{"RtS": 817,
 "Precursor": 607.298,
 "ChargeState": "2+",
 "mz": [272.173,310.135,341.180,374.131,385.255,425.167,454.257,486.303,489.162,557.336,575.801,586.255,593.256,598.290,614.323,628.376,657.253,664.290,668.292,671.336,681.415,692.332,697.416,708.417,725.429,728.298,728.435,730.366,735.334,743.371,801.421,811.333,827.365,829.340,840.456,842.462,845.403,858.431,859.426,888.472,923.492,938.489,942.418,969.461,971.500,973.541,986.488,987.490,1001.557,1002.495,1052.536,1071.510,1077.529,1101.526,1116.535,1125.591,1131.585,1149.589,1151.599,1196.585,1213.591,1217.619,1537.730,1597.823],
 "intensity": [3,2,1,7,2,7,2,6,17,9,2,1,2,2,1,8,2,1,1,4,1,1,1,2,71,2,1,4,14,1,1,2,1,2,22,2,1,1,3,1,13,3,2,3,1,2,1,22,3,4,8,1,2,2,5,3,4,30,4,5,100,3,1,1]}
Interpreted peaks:
y2 +PR	272.173
y3 +I	385.255
y4 +T	486.303
y5 +A	557.336
y6 +A	628.376
y7 +P	725.429
y8 +D	840.456
y9 +M(ox)	987.490
y10 +E	1116.535
b4	489.162
b6 +PA	657.253
b7 +A	728.298
b8 +T	829.340
b9 +I	942.418
y9-64	923.492
y10-64	1052.536
b4-64	425.167
b6-64	593.256
b7-64	664.290
b8-18	811.333
precursor-18(2+)	598.290
precursor	1213.591
int PAAT	341.180
First choice: PEM(ox)DPAATIPR
Match confidence: firm, 99%
Modified residues: oxidation on M3 | Formula: C51H84N14O18S | Calculated mass: 1212.5809 Da | Explained intensity: 70% | Bonds covered: 9 of 10 | Protein: TOM1-like protein 2 (Tom1l2, Q5SRX1) | Protein's organism: Mus musculus | Precursor neutral mass: 1212.581 Da

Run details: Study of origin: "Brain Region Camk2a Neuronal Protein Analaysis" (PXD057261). The material is from Mus musculus. The sample: extract: BONCAT-labelled protein enrichment (DBCO beads). The sample was digested using trypsin. The data come from timsTOF Pro.